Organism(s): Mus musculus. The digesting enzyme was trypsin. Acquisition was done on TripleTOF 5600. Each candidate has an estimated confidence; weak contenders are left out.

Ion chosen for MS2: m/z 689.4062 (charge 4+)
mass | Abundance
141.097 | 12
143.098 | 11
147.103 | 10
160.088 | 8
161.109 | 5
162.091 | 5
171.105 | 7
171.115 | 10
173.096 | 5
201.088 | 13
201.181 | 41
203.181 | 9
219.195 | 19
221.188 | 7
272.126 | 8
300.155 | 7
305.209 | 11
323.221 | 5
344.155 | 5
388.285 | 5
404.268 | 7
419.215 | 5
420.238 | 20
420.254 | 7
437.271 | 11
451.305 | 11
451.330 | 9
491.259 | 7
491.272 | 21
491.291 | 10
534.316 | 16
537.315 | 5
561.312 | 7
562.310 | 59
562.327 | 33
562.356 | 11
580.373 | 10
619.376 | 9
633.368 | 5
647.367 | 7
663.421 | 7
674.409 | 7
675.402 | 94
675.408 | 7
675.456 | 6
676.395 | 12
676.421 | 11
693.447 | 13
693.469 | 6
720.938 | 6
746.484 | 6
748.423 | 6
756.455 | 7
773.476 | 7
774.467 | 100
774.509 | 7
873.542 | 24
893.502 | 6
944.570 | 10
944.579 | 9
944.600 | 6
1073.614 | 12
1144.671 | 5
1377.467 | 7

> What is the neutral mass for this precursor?
2753.596 Da, calculated as (m/z − 1.00728) × 4.

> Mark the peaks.
171.12  internal VA
201.09  internal AE
272.13  internal AEA
300.16  internal VAE
420.24  b1
491.27  b2
534.32  a3
562.31  b3
562.36  y2-H2O
619.38  internal ADK[iTRAQ8plex]
663.42  y6²⁺
675.40  b4
676.42  y3-NH3
693.45  y3
720.94  y7²⁺
756.46  y8²⁺
774.47  b5
873.54  b6
944.57  b7
1073.61  b8
1144.67  b9

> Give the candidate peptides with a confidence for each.
[iTRAQ8plex]-DAALVVAEAVADK[iTRAQ8plex]AELEK[iTRAQ8plex] (99%)